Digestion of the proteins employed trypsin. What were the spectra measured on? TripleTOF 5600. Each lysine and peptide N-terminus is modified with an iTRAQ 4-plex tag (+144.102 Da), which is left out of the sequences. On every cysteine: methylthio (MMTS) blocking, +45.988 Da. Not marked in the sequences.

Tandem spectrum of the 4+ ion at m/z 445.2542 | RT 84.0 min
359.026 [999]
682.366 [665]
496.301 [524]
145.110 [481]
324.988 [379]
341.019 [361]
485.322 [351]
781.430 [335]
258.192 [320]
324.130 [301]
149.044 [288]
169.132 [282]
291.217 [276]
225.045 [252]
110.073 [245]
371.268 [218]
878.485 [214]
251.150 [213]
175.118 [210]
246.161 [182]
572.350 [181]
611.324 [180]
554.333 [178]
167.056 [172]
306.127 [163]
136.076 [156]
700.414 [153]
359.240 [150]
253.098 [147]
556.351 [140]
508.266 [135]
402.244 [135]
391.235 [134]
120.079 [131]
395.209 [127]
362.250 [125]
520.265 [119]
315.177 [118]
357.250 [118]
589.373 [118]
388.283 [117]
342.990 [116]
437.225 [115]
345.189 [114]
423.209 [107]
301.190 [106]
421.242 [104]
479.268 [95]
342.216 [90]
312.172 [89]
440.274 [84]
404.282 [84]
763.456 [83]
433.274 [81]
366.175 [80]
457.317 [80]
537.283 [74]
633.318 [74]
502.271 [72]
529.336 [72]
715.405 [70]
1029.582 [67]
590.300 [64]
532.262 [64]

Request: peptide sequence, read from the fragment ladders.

Precursor: m/z 445.2542; charge: 4+; neutral mass: 1776.988 Da.

Start at 19.018 (water plus a proton) and follow the y series from the C-terminus:
y1 175.118: +156.100 = R
y3 359.240: +184.122 = a mass that would fit A + L/I
y4 496.301: +137.061 = H
y5 611.324: +115.023 = D
y6 682.366: +71.042 = A
y7 781.430: +99.064 = V
y8 878.485: +97.055 = P
What is left from the last y ion to MH+: 899.51 = a gap of unknown composition

b ions, from the N-terminus, starting at a proton (1.007):
b1 258.192: +257.185 = L/I with the terminal +144.10
b3 485.322: +227.130 = a mass that would fit A + R, or L/I + N, or Q + V
b4 572.350: +87.028 = S
b5 700.414: +128.064 = Q

Across the two ladders, b 700.414 to the complement of y 878.485: 200.10 = a mass that would fit L/I + S, or T + V

From these steps alone: L<gap 227.130>SQ<gap 200.10>PVADH<gap 184.122>R. L is written for L/I.

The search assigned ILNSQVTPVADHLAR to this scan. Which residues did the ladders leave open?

227.130 Da is LN, whose residues add up to 227.127.
200.10 Da is VT, whose residues add up to 200.116.
184.122 Da is LA, whose residues add up to 184.121.
The peptide's calculated mass is 1776.997 Da.

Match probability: 99%
Assignments: 110.073 -> imm. H, 145.110 -> cleaved tag, 175.118 -> y1, 258.192 -> b1, 324.130 -> internal ADH, 342.216 -> y3-NH3, 359.240 -> y3, 366.175 -> internal DHL, 457.317 -> a3, 479.268 -> y4-NH3, 485.322 -> b3, 496.301 -> y4, 554.333 -> b4-H2O, 572.350 -> b4, 611.324 -> y5, 682.366 -> y6, 700.414 -> b5, 781.430 -> y7, 878.485 -> y8